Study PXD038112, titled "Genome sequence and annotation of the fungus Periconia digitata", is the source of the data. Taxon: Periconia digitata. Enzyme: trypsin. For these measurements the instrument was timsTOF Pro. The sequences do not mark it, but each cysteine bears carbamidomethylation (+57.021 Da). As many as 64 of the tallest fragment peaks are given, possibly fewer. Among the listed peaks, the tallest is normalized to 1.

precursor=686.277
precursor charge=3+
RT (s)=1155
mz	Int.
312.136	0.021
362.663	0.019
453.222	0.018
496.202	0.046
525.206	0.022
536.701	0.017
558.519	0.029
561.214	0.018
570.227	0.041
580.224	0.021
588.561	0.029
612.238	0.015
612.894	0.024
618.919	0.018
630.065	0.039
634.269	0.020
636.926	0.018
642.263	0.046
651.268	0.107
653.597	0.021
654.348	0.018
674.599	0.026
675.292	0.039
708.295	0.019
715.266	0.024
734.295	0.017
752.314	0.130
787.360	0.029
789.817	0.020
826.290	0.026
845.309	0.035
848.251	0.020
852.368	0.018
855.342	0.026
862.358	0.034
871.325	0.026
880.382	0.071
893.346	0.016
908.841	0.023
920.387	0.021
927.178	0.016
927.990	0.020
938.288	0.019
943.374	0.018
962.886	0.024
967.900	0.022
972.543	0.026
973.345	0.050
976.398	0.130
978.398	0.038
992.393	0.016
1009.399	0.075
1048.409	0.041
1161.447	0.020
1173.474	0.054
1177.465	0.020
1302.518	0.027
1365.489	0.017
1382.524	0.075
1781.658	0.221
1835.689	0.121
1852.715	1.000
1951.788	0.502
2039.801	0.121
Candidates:
- RYDSETQEEDEFHDAVS	high
Chemical formula: C85H121N23O37
Theoretical neutral mass: 2055.8294 Da
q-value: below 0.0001
Protein match: Oxysterol-binding protein (PDIGIT_LOCUS7791, A0A9W4UF04)
Species: Periconia digitata
Annotated peaks: 496.202 is b8-18^2; 561.214 is b9-17^2; 580.224 is y10-18^2; 651.268 is b5; 675.292 is y6; 734.295 is b6-18; 752.314 is b6; 862.358 is b7-18; 880.382 is b7; 967.900 is b16-17^2; 976.398 is b16^2; 992.393 is b8-17; 1009.399 is b8; 1048.409 is y9; 1177.465 is y10; 1365.489 is b11-17; 1382.524 is b11; 1781.658 is b14; 1835.689 is b15-17; 1852.715 is b15; 1951.788 is b16